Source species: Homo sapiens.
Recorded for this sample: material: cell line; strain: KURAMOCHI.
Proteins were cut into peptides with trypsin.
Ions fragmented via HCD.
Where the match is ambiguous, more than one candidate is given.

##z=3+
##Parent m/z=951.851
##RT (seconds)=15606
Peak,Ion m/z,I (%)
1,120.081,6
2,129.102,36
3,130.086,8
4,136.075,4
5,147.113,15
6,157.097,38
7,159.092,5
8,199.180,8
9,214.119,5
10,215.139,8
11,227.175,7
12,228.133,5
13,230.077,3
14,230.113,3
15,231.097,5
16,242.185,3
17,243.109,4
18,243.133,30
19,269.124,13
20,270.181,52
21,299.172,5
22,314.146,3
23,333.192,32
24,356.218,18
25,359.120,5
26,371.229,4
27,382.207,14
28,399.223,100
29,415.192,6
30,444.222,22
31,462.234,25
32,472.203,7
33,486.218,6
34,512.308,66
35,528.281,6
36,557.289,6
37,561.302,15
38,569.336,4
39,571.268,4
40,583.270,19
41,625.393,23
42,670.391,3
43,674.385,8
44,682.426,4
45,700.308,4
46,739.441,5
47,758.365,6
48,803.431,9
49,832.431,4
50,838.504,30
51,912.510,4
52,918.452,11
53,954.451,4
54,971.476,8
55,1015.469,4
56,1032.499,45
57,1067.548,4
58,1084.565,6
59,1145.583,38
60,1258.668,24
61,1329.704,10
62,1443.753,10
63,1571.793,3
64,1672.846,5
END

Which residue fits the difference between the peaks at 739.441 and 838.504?
Here the gap is 99.063, a match for valine (V) with its residue mass of 99.068.

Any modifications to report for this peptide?
Yes, the peptide carries carbamylation on the N-terminus.

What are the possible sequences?
* [Carbamyl]-IIELLNVTELTQNALINDELVEWK (prob. 99%)

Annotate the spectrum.
y1: 147.113
y2: 333.192
y3: 462.234
y4: 561.302
y5: 674.385
y6: 803.431
y7: 918.452
y8: 1032.499
y9: 1145.583
y10: 1258.668
y11: 1329.704
y12: 1443.753
y13: 1571.793
y14: 1672.846
b1: 157.097
b2: 270.181
b3: 399.223
b4: 512.308
b5: 625.393
b6: 739.441
b7: 838.504
y1-NH3: 130.086
y3-H2O: 444.222
y8-NH3: 1015.469
a1: 129.102
a2: 242.185
a3: 371.229
internal LL-CO: 199.180
internal NV: 214.119
internal LT: 215.139
internal LL: 227.175
internal LN: 228.133
internal ND: 230.077
internal TQ: 230.113
internal TE: 231.097
internal QN: 243.109
internal IE: 243.133
internal NAL: 299.172
internal QNA: 314.146
internal IEL: 356.218
internal NDE: 359.120
internal TQNA: 415.192
internal INDE: 472.203
internal LVEW: 528.281
Imm-W: 159.092

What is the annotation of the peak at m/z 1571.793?
m/z 1571.793 represents y13, namely the last 13 residues (QNALINDELVEWK), charge 1+.